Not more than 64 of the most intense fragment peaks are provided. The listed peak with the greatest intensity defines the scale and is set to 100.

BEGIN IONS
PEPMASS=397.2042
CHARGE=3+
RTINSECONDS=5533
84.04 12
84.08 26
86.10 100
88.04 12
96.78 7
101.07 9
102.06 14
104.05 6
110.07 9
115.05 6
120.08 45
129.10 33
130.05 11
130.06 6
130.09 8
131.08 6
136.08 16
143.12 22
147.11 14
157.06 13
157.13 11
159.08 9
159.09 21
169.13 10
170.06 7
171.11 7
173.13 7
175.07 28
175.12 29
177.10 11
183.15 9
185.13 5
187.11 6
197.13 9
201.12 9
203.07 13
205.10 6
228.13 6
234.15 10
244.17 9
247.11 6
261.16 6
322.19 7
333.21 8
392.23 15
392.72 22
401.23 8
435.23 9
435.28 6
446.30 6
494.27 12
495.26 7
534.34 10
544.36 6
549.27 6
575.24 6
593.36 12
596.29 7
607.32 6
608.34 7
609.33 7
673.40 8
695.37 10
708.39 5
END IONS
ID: DSWQELQKR, probability 0.99
Mass error: +1.7 ppm | Backbone bonds with an ion: 5 of 8 | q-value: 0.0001 | Residues the ladder does not order: D1-S2, L6-K8
Identified fragments:
84.04  immonium E-H2O
84.08  immonium K-NH3
86.10  immonium L/I
88.04  a1
101.07  immonium Q
102.06  immonium E
159.09  immonium W
175.07  a2
175.12  y1
203.07  b2
392.23  y6-H2O^2+
392.72  y6-NH3^2+
401.23  y6^2+
494.27  y7^2+
544.36  y4
673.40  y5

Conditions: Recorded for this sample: organism: Synechococcus; treatment: cyanophage infection. The peptides result from digestion with trypsin. Fragmentation by HCD; spectra measured on Q Exactive.